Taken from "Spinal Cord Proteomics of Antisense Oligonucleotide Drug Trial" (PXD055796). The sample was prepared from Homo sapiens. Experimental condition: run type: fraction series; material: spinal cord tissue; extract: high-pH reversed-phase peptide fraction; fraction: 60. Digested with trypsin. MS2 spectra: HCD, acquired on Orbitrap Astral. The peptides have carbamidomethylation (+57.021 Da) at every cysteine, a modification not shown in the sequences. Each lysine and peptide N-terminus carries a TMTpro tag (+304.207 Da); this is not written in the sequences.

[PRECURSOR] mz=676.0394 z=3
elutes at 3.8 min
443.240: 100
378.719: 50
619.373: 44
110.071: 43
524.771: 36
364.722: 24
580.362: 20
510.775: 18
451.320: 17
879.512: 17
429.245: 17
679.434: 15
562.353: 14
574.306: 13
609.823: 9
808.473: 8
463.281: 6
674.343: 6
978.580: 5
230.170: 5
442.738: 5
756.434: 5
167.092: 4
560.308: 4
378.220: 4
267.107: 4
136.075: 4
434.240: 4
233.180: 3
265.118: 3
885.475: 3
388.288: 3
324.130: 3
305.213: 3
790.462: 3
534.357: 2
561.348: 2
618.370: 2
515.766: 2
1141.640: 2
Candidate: SAVGHEYVAEVEK
Probability correct: 0.99
Not ruled out: none in contention
Theoretical neutral mass: 2025.1028 Da; Precursor error: -3.2 ppm; Share of listed intensity explained: 82%; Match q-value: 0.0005; Organism: Homo sapiens; Neutral mass: 2025.096 Da
Peak annotations: 110.071 Imm-H, 136.075 Imm-Y, 267.107 internal-HE, 305.213 tag ion, 324.130 internal-GHE, 378.719 b5++, 434.240 b6-H2O++, 443.240 b6++, 451.320 y1+, 463.281 b2+, 515.766 b7-H2O++, 524.771 b7++, 534.357 a3+, 562.353 b3+, 574.306 b8++, 580.362 y2+, 609.823 b9++, 619.373 b4+, 674.343 b10++, 679.434 y3+, 756.434 b5+, 790.462 y4-H2O+, 808.473 y4+, 879.512 y5+, 885.475 b6+, 978.580 y6+, 1141.640 y7+